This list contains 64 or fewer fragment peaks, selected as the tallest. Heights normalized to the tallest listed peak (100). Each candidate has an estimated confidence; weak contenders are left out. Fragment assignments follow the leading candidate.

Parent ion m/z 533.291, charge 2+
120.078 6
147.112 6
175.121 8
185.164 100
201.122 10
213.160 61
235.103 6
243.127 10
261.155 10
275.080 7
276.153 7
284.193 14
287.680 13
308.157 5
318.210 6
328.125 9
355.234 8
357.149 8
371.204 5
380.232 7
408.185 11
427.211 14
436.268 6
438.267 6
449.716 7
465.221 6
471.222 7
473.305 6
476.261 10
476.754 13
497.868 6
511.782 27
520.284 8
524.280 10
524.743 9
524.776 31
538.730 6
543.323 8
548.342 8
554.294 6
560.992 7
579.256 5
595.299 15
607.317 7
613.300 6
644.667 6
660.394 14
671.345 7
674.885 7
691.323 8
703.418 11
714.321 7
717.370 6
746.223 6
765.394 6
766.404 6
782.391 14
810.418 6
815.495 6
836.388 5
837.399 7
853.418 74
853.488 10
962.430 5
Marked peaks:
120.078,imm F
147.112,y1
185.164,a2
213.160,b2
284.193,b3
318.210,y2
427.211,y7(2+)
476.754,y8(2+)
520.284,y4
524.280,precursor-H2O(2+)
524.776,precursor-NH3(2+)
782.391,y6
836.388,y7-NH3
853.418,y7
Peptide candidates:
#1 LVADFMAK[Carbamyl]K, probability 65%
#2 LVADFMAKK[Carbamyl], probability 20%
These differ only in where the modification sits.

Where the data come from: The origin of the sample is Homo sapiens. The sample: strain: HepaRG; material: differentiated HepaRG cells. Enzymatic digestion was performed using trypsin. What were the spectra measured on? 6550 iFunnel Q-TOF LC/MS.